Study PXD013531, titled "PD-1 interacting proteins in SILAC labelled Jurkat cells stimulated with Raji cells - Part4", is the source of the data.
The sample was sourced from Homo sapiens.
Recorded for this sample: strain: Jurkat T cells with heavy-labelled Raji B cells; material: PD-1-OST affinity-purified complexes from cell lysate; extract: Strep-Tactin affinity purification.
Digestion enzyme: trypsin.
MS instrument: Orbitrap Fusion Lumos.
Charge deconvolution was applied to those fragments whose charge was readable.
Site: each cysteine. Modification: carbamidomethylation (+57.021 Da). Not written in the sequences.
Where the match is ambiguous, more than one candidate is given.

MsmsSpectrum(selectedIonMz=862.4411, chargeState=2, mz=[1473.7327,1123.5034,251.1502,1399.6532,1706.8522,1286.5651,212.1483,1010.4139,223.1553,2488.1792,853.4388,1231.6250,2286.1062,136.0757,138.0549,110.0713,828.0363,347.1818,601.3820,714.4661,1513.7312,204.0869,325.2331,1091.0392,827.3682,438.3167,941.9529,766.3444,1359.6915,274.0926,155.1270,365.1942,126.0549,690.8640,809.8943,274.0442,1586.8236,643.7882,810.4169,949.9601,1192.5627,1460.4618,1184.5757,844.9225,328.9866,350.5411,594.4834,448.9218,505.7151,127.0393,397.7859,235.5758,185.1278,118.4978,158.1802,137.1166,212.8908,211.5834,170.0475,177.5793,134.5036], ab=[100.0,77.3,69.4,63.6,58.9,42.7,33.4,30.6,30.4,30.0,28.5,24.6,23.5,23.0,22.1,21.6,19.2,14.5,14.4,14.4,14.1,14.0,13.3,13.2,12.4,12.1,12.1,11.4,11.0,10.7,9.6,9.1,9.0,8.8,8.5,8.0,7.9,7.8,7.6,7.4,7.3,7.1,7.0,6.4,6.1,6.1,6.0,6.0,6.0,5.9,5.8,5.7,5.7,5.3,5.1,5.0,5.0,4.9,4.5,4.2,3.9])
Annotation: H immonium (110.0713), Y immonium (136.0757), y1-H2O (137.1166), y1 (155.1270), y2 (212.1483), a2 (223.1553), b2 (251.1502), y3 (325.2331), b3-H2O (347.1818), b3 (365.1942), y4 (438.3167), b9(2+) (505.7151), y5 (601.3820), b11(2+) (643.7882), y6 (714.4661), b7 (766.3444), precursor-H2O(2+) (853.4388), b9 (1010.4139), b10 (1123.5034), y11 (1231.6250), b11 (1286.5651), y12 (1359.6915), b12 (1399.6532), y13 (1473.7327), y14 (1586.8236)
Proposed peptides: {"HLNQGTDEDIYLLGK(+8.01)": 0.99}
Source protein: Beta-galactoside alpha-2,6-sialyltransferase 1 (ST6GAL1, P15907)
Species: Homo sapiens
Measured neutral mass: 1722.868 Da
Residues whose order the peaks leave open: G5-D7, E8-D9